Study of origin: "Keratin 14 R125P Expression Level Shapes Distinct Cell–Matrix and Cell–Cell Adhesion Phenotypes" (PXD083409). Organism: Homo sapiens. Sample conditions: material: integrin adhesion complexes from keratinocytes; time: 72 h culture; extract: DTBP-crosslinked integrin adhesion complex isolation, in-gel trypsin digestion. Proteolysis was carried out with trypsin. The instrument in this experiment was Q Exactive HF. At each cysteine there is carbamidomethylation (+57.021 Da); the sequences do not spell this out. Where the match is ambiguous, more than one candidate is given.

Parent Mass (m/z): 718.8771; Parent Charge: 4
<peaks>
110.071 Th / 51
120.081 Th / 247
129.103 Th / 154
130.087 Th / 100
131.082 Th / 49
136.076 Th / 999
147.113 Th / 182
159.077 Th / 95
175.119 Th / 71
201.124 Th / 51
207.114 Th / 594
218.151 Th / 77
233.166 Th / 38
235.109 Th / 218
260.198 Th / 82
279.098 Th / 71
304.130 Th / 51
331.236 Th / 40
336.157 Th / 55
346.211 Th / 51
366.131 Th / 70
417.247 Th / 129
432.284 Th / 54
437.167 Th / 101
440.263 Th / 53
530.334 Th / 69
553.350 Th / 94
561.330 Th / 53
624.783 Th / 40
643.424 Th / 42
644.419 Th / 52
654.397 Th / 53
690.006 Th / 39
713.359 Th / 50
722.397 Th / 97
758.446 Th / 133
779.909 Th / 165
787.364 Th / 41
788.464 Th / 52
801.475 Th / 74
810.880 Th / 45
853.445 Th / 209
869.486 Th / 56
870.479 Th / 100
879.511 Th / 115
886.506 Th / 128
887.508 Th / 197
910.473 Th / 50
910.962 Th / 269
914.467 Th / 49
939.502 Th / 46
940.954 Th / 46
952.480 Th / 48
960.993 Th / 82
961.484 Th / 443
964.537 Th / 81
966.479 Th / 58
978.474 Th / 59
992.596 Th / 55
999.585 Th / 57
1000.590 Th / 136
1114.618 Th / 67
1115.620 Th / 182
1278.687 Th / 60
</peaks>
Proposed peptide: LRPGSPSLALFLSN[Deamidated]GHFVAQM[Oxidation]EGLGTR [35%]
Measured neutral mass: 2871.479 Da
Peak identities: 120.08 (imm F) | 879.51 (b9) | 175.12 (y1) | 978.47 (y9) | 992.60 (b10) | 440.26 (b9^2) | 561.33 (b11-H2O^2) | 110.07 (imm H) | 940.95 (y17^2) | 939.50 (b18-NH3^2) | 810.88 (y15^2)